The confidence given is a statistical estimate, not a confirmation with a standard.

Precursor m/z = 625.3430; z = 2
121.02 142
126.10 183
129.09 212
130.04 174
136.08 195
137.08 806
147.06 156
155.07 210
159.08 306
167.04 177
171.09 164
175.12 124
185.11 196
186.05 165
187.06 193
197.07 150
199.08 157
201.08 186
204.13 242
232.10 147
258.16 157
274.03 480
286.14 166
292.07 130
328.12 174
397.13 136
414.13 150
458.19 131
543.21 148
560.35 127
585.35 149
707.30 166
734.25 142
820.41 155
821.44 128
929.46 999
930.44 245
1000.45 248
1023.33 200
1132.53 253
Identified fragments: none
Top hit: not identified

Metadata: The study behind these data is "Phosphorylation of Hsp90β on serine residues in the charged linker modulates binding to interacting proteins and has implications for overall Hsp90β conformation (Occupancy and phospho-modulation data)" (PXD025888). Sample from Homo sapiens. Measurements were performed with Orbitrap Fusion as the instrument. MS2 resolution: low (0.5 m/z tolerance).